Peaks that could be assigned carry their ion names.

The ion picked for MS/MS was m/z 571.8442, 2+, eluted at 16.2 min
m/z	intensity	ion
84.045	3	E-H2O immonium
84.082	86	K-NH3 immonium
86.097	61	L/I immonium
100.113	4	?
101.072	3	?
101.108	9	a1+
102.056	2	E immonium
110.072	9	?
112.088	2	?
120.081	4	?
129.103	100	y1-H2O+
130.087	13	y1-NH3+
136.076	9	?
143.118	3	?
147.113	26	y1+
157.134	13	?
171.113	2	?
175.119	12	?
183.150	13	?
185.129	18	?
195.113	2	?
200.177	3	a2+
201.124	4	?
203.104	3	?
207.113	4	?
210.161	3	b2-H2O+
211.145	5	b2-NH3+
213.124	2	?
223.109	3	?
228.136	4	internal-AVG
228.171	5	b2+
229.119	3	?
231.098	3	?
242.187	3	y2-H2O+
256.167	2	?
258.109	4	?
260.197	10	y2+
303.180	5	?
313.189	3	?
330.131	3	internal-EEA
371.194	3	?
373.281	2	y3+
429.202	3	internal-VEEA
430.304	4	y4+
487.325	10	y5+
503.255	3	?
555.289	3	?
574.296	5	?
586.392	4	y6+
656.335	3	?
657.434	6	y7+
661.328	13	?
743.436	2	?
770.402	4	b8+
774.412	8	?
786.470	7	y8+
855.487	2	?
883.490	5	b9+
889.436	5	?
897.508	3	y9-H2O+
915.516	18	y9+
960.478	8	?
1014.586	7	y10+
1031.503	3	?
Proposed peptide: KVEEAVGGLLK (prob. 0.99)
Modifications: none; Elemental formula: C51H91N13O16; Calculated monoisotopic mass: 1141.6707 Da; Error: +2.8 ppm; Matched intensity: 69%; Bond coverage: 10 of 10; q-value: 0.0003; Protein's organism: Nitrospira moscoviensis
Probably mixed in: LAADLSAAEQR [z=2] - y1+ 175.119, b2+ 185.129, b3+ 256.167, y2+ 303.180, b4+ 371.194, y4+ 503.255, y5+ 574.296, y6+ 661.328, y7+ 774.412, y8+ 889.436, y9+ 960.478

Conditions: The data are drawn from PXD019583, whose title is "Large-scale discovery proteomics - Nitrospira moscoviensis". The specimen is from Nitrospira moscoviensis. Conditions of this sample: strain: M-1; genome: NZ_CP011801.1; material: cells; medium: NOB mineral salts medium with nitrite; setting: membrane bioreactor, steady state; extract: membrane protein fraction (DDM solubilised). Proteins were digested with trypsin. Instrument used: Q Exactive.